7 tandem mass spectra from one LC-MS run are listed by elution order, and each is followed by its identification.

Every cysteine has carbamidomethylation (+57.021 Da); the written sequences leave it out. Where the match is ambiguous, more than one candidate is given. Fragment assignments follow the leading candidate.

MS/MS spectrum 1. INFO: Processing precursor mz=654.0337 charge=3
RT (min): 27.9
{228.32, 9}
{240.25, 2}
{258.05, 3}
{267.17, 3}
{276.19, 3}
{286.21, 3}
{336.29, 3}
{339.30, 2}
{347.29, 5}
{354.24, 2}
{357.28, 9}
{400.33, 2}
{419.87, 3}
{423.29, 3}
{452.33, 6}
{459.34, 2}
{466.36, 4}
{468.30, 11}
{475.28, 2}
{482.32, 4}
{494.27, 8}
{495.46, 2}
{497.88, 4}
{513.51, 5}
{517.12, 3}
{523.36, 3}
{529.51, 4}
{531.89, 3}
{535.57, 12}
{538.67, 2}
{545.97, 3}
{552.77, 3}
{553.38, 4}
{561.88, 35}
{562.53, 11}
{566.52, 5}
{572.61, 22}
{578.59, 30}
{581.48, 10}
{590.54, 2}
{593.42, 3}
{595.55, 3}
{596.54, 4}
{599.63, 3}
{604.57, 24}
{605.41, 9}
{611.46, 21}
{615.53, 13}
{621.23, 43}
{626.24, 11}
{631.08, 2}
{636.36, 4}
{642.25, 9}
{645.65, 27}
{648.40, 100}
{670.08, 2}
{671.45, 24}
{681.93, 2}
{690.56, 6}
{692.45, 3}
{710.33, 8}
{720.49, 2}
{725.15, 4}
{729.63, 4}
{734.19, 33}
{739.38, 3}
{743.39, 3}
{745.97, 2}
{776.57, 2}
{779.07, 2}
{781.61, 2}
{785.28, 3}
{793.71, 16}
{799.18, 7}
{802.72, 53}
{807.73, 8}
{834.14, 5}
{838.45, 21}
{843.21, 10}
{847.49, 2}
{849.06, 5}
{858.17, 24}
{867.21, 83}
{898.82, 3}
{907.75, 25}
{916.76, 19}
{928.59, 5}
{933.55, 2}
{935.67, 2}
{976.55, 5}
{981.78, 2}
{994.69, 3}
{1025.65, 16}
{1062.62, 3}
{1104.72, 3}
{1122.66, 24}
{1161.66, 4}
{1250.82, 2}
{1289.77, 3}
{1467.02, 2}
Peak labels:
- 276.19: y2+
- 347.29: y3+
- 475.28: y4+
- 671.45: y6+
- 336.29: y6++
- 400.33: y7++
- 928.59: y8+
- 1025.65: y9+
- 513.51: y9++
- 1122.66: y10+
- 561.88: y10++
- 1250.82: y11+
- 626.24: y11++
- 690.56: y12++
- 734.19: y13++
- 802.72: y14++
- 535.57: y14+++
- 867.21: y15++
- 578.59: y15+++
- 621.23: y16+++
- 228.32: b2+
- 357.28: b3+
- 494.27: b4+
- 710.33: b6+
- 838.45: b7+
- 419.87: b7++
- 935.67: b8+
- 468.30: b8++
- 1161.66: b10+
- 1289.77: b11+
- 645.65: b11++
- 743.39: b13++
- 807.73: b14++
- 843.21: b15++
- 907.75: b16++
- 1104.72: y10-H2O+
- 793.71: y14-H2O++
- 858.17: y15-H2O++
- 692.45: b6-H2O+
- 466.36: a4+
- 581.48: b10++ or b5+
- 648.40: p-H2O+++
- 495.46: b4+ isotope
Peptide candidates:
1. VKEHSEKPPEKPVKAEK | very high
PTMs: none; Calculated mass: 1959.0789 Da; Precursor mass error: +0.2 ppm

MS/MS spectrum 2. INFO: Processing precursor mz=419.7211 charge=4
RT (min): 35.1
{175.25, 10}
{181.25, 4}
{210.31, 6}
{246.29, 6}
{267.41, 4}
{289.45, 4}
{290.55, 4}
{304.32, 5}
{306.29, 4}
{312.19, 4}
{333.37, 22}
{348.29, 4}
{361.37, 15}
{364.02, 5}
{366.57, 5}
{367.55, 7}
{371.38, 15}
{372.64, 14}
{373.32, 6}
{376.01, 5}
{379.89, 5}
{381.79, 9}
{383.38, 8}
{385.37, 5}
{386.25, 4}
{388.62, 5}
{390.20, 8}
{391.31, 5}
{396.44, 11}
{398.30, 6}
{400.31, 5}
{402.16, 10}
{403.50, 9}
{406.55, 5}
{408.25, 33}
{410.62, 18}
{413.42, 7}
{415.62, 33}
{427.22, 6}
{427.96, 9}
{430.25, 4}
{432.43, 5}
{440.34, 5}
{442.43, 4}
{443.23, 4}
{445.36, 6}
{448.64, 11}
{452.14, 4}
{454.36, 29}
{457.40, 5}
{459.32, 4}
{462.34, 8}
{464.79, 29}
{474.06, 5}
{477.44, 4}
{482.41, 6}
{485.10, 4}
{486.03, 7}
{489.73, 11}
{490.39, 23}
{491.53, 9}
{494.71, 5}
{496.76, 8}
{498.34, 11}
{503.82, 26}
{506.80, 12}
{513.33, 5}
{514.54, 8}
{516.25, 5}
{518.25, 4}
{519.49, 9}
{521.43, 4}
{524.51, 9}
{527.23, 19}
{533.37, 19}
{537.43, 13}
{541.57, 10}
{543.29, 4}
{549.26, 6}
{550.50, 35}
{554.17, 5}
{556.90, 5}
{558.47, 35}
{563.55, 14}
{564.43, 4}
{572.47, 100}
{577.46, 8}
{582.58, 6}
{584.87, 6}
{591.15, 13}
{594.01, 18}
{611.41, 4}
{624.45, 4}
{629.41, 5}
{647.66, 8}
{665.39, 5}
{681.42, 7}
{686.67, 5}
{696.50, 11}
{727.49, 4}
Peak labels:
- 175.25: y1+
- 246.29: y2+
- 533.37: y5+
- 550.50: y10++
- 594.01: y11++
- 304.32: b2+
- 361.37: b3+
- 490.39: b4+
- 577.46: b5+
- 503.82: b9++
- 572.47: b10++
- 333.37: y3+ or a3+
- 454.36: b8++ or y8-H2O++
- 415.62: p-H2O++++
- 491.53: b4+ isotope
Peptide candidates:
1. RFGESSSRVHLSSAR | very high
PTMs: none; Calculated mass: 1674.8550 Da; Precursor mass error: +0.2 ppm

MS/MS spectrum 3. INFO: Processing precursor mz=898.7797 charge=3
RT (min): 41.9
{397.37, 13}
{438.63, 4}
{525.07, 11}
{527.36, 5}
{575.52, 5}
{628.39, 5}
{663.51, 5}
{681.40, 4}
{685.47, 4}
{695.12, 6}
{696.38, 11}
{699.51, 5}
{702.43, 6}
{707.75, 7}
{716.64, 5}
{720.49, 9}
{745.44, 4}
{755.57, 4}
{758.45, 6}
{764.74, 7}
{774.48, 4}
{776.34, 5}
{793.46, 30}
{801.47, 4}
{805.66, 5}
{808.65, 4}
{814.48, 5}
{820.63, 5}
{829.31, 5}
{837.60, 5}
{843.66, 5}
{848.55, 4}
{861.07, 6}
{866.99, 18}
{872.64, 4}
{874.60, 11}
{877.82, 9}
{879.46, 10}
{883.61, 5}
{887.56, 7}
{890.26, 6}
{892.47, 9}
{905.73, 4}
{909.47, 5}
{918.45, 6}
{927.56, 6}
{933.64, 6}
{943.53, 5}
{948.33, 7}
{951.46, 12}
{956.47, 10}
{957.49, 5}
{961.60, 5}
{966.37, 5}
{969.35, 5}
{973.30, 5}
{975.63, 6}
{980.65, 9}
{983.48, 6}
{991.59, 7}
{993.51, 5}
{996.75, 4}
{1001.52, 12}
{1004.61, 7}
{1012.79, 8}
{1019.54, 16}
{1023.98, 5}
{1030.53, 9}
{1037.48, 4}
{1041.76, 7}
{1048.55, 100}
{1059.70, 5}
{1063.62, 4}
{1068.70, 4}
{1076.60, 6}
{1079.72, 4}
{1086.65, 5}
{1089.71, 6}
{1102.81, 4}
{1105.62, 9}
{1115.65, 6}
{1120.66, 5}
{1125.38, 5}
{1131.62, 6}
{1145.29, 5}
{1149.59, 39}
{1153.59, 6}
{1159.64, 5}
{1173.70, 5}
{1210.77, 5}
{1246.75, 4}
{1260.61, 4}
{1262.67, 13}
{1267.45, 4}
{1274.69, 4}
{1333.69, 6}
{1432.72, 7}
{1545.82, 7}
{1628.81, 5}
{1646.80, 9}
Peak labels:
- 696.38: y6+
- 793.46: y7+
- 397.37: y7++
- 951.46: y9+
- 1048.55: y10+
- 525.07: y10++
- 1149.59: y11+
- 1262.67: y12+
- 1333.69: y13+
- 720.49: b8+
- 918.45: b10+
- 1019.54: b11+
- 681.40: b15++
- 1432.72: b16+
- 1545.82: b17+
- 1646.80: b18+
- 872.64: b19++
- 1030.53: y10-H2O+
- 1131.62: y11-H2O+
- 702.43: b8-H2O+
- 1001.52: b11-H2O+
- 1628.81: b18-H2O+
Peptide candidates:
1. TGKSGTSTPTTPGSTAITPGTPPSYSSR | high
PTMs: none; Calculated mass: 2693.3144 Da; Precursor mass error: +1.1 ppm

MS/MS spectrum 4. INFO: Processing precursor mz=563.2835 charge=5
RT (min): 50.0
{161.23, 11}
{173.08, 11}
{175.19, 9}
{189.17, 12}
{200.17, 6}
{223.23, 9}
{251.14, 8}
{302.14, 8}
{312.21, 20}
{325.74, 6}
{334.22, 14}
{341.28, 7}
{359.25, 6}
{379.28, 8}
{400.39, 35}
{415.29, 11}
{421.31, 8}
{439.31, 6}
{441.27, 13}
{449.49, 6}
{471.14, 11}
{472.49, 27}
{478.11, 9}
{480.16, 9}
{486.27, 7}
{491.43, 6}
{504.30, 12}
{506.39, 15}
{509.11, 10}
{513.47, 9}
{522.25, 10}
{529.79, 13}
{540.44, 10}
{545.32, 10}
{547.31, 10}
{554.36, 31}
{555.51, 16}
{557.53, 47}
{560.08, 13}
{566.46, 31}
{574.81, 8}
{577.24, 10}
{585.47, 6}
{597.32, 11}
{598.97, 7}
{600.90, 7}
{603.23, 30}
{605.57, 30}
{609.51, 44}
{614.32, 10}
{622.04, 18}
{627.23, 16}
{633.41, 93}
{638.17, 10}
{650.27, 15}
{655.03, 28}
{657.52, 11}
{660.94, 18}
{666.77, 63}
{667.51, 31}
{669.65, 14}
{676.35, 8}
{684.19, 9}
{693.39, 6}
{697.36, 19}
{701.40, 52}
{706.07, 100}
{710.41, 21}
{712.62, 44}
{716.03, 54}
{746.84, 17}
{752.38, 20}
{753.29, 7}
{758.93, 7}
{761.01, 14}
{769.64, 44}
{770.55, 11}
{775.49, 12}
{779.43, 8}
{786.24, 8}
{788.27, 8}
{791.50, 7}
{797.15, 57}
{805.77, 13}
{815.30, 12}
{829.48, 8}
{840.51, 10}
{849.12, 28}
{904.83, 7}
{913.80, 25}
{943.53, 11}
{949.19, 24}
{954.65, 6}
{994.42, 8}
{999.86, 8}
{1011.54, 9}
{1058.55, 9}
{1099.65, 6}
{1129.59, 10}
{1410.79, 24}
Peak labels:
- 175.19: y1+
- 312.21: y2+
- 441.27: y3+
- 554.36: y4+
- 701.40: y5+
- 829.48: y6+
- 415.29: y6++
- 943.53: y7+
- 472.49: y7++
- 1058.55: y8+
- 529.79: y8++
- 1129.59: y9+
- 622.04: y10++
- 657.52: y11++
- 1410.79: y12+
- 706.07: y12++
- 471.14: y12+++
- 769.64: y13++
- 805.77: y14++
- 849.12: y15++
- 566.46: y15+++
- 913.80: y16++
- 609.51: y16+++
- 949.19: y17++
- 633.41: y17+++
- 999.86: y18++
- 666.77: y18+++
- 716.03: y19+++
- 189.17: b2+
- 439.31: b4+
- 540.44: b5+
- 815.30: b7+
- 638.17: b12++
- 334.22: b3-H2O+
- 421.31: b4-H2O+
- 522.25: b5-H2O+
- 650.27: b6-H2O+
- 161.23: a2+
- 786.24: b15++ or y21-H2O+++
Peptide candidates:
1. TSYSTQFTAESAKPALADNKFLEHR | very high
PTMs: none; Calculated mass: 2811.3828 Da; Precursor mass error: -0.6 ppm

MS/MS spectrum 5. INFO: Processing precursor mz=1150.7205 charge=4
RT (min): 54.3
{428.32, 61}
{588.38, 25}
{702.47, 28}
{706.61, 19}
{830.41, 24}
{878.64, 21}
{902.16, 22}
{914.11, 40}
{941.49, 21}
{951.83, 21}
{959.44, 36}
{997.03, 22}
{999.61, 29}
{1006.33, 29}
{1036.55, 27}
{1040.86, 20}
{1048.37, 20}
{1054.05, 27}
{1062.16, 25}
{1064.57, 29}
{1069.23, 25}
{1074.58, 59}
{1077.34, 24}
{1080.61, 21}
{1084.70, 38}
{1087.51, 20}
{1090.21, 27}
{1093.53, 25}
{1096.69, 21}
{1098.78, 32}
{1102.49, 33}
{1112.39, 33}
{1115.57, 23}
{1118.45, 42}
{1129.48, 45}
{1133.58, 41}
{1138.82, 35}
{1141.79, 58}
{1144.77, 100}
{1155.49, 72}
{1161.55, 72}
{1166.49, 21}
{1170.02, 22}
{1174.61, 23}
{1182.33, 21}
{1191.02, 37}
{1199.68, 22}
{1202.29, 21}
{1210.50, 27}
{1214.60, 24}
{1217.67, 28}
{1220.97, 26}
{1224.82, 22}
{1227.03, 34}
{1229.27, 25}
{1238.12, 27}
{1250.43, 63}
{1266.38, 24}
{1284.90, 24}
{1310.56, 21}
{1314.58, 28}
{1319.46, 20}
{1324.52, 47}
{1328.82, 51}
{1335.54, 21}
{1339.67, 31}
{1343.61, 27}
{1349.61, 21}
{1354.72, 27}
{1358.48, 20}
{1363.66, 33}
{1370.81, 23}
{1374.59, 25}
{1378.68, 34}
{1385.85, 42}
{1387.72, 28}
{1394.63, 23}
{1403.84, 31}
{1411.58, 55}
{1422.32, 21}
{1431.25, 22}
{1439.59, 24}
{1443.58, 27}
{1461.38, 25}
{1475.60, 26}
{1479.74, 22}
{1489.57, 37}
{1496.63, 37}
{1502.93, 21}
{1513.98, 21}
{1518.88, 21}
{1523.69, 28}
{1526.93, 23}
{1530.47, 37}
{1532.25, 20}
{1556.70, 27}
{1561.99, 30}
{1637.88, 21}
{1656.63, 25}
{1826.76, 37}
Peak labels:
- 428.32: y4+
- 588.38: y5+
- 702.47: y6+
- 830.41: y7+
- 959.44: y8+
- 1074.58: y9+
- 1161.55: y10+
- 1324.52: y11+
- 1439.59: y12+
- 1496.63: y13+
- 1656.63: y14+
- 1387.72: y24++
- 878.64: b14++
- 1826.76: b15+
- 914.11: b15++
- 1314.58: b22++
- 1214.60: b10-H2O+ or b31+++
Peptide candidates:
1. SITFQKCEHTSLCYAPSWVCDGSNDCGDYSDEQNCPGVR | very high
PTMs: only the fixed ones; Calculated mass: 4598.8566 Da; Precursor mass error: -0.8 ppm

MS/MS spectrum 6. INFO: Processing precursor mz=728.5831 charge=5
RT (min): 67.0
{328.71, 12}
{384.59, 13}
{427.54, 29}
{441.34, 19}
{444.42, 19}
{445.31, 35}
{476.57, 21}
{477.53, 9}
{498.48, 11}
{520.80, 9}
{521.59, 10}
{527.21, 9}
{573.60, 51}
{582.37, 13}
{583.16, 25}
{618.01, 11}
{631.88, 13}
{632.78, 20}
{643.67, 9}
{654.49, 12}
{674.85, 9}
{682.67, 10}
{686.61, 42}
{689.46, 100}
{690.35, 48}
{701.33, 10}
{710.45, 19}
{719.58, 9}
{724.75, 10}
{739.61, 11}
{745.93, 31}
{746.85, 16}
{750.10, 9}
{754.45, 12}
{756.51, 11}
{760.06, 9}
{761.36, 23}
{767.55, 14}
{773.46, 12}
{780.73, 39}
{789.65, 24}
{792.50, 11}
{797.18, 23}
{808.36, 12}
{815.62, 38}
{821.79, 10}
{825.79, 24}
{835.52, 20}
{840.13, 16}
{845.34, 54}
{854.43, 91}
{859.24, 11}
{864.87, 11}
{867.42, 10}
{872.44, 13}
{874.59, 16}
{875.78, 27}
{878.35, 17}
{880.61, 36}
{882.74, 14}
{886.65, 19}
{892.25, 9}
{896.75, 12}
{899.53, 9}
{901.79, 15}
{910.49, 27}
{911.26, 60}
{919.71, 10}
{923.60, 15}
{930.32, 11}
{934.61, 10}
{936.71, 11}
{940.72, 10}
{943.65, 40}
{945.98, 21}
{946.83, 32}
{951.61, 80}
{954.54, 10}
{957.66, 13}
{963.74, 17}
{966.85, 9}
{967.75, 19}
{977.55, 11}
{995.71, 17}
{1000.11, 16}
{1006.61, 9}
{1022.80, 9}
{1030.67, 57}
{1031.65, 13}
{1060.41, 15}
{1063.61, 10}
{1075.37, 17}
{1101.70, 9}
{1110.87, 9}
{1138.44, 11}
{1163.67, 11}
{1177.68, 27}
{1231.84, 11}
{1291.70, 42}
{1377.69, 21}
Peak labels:
- 444.42: y4+
- 573.60: y5+
- 686.61: y6+
- 815.62: y7+
- 886.65: y8+
- 943.65: y9+
- 1030.67: y10+
- 1177.68: y11+
- 1291.70: y12+
- 1075.37: y20++
- 654.49: b5+
- 767.55: b6+
- 880.61: b7+
- 951.61: b8+
- 476.57: b8++
- 1163.67: b10+
- 582.37: b10++
- 689.46: b12++
- 745.93: b13++
- 789.65: b14++
- 995.71: b18++
- 1060.41: b19++
- 1110.87: b20++
- 1231.84: b22++
- 934.61: b8-NH3+
- 923.60: a8+
- 910.49: y17++ or b16++
Peptide candidates:
1. MRTHQLLAPDVDISELAVETKNFSGAELEGLVR | very high
PTMs: none; Calculated mass: 3637.8774 Da; Precursor mass error: +0.5 ppm

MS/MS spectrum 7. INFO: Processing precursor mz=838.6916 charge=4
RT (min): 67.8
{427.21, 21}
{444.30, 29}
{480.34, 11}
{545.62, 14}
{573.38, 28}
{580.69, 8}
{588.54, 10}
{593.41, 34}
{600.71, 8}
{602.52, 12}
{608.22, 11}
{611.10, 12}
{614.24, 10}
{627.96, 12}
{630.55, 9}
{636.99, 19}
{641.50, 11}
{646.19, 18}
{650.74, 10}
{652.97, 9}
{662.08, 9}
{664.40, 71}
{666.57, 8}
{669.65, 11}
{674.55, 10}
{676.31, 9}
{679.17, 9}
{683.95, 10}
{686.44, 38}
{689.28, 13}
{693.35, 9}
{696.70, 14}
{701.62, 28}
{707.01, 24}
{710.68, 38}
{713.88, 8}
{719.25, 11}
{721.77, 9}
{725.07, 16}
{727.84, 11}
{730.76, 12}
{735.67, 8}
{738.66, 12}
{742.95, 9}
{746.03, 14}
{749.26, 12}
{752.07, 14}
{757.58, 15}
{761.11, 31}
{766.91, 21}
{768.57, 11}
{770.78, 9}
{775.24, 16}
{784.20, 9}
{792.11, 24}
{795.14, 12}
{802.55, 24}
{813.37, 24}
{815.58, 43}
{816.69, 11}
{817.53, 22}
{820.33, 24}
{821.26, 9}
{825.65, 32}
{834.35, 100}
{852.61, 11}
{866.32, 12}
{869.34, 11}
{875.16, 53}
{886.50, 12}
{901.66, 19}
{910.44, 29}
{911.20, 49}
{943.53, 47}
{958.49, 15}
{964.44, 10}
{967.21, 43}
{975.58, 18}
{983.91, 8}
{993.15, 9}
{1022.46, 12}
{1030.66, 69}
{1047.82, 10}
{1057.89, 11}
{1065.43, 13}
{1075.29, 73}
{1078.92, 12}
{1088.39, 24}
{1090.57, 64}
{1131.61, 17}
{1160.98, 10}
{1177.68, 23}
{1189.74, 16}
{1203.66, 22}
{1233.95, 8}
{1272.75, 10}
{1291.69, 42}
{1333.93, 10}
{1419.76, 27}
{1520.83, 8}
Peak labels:
- 444.30: y4+
- 573.38: y5+
- 686.44: y6+
- 815.58: y7+
- 886.50: y8+
- 943.53: y9+
- 1030.66: y10+
- 1177.68: y11+
- 1291.69: y12+
- 1520.83: y14+
- 761.11: y14++
- 825.65: y15++
- 875.16: y16++
- 910.44: y17++
- 1075.29: y20++
- 1131.61: y21++
- 480.34: b4+
- 593.41: b5+
- 664.40: b6+
- 975.58: b9+
- 1090.57: b10+
- 1203.66: b11+
- 602.52: b11++
- 766.91: b14++
- 802.55: b15++
- 1233.95: b23++
- 1333.93: b25++
- 710.68: b13++ or y13++
- 967.21: y18++ or b18++
- 1419.76: y13+ or b13+
- 834.35: p-H2O++++
- 816.69: y7+ isotope
Peptide candidates:
1. THQLLAPDVDISELAVETKNFSGAELEGLVR | very high
PTMs: none; Calculated mass: 3350.7358 Da; Precursor mass error: +0.4 ppm

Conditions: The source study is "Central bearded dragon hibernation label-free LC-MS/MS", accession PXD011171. Origin (species): Pogona vitticeps. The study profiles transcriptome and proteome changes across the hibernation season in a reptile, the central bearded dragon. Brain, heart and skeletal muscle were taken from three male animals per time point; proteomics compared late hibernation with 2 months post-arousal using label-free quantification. The digestion used trypsin. Instrument: Orbitrap Fusion Lumos. Fragment tolerance: 0.5 m/z.